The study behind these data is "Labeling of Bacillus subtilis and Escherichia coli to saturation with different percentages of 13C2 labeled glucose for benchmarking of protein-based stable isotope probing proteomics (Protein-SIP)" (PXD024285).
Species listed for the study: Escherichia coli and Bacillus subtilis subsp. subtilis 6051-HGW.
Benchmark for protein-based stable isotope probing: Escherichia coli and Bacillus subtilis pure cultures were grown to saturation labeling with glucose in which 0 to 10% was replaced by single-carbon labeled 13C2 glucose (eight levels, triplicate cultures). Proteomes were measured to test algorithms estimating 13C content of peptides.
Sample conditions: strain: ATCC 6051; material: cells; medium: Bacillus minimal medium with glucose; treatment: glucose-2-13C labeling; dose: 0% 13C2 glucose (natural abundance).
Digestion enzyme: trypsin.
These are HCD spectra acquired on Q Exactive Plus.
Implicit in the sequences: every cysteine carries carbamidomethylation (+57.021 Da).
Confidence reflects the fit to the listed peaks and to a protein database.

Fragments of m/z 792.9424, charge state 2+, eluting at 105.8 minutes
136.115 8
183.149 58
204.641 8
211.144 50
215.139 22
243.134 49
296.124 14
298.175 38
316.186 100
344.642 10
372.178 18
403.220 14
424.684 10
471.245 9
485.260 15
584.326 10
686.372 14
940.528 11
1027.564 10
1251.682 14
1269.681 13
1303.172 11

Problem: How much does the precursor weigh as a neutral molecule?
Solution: Mass (neutral) 1583.870 Da, computed as (m/z − 1.00728) × 2.

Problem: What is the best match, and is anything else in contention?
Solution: LEEIVKDLIESPLS (0.99)

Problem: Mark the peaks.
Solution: {"316.19": "y3", "403.22": "y4", "243.13": "b2", "372.18": "b3", "485.26": "b4", "584.33": "b5", "940.53": "b8", "1269.68": "b11", "298.18": "y3-H2O", "1251.68": "b11-H2O", "215.14": "a2", "183.15": "PL-CO internal", "211.14": "PL internal", "471.25": "EEIV internal"}

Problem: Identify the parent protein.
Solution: UDP-N-acetylmuramoyl-tripeptide--D-alanyl-D-alanine ligase (murF, P96613, Bacillus subtilis), residues 444 to 457.